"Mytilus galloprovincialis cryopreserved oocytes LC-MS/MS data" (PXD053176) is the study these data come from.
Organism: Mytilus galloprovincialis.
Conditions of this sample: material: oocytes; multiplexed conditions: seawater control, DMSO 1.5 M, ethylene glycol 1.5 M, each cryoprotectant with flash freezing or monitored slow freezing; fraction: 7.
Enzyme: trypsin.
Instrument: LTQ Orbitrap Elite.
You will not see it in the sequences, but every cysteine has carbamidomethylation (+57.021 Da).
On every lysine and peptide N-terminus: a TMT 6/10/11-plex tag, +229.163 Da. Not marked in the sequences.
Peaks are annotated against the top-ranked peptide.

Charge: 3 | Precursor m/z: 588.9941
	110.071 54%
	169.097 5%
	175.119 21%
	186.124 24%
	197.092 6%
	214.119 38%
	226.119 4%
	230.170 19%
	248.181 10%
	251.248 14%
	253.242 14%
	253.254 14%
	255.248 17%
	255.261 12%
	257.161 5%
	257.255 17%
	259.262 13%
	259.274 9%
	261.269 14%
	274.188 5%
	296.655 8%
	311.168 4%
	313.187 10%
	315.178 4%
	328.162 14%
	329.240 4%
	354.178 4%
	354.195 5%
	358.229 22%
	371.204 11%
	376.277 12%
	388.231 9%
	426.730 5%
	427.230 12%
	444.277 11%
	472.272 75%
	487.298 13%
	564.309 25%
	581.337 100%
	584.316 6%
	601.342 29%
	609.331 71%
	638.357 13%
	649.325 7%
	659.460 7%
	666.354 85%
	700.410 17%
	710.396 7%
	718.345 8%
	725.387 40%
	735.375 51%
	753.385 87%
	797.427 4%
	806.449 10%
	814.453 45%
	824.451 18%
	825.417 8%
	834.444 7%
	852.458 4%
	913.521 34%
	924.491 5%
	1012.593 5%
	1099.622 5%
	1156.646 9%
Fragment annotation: immonium H (110.07) | y1 (175.12) | internal VN-CO (186.12) | internal VN (214.12) | intact tag (230.17) | y2-NH3 (257.16) | y2 (274.19) | b3-NH3^2 (296.66) | internal VVN (313.19) | internal NVN (328.16) | b1 (358.23) | y3-NH3 (371.20) | y3 (388.23) | b6^2 (426.73) | internal VNVN (427.23) | a2 (444.28) | b2 (472.27) | y4 (487.30) | a3 (581.34) | y5-NH3 (584.32) | y5 (601.34) | b3 (609.33) | a4 (638.36) | b4-NH3 (649.33) | b4 (666.35) | y6 (700.41) | a5 (725.39) | b5-H2O (735.38) | b5 (753.39) | y7-NH3 (797.43) | y7 (814.45) | b6-H2O (834.44) | b6 (852.46) | y8 (913.52) | y9 (1012.59) | y10 (1099.62) | y11 (1156.65)
Top hit: QNHGSVVNVNVNVR
Chance of being right: 99%
PTMs: only the fixed ones; Calculated monoisotopic mass: 1763.9594 Da; Precursor mass error: +0.6 ppm; Intensity explained: 78%; Cleavages seen: 13 of 13; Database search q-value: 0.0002; Source protein: Obscurin-RhoGEF (MGAL_10B050380, A0A8B6D3Z8); Position in protein: 2697-2710; Organism: Mytilus galloprovincialis; Residues whose order the peaks leave open: none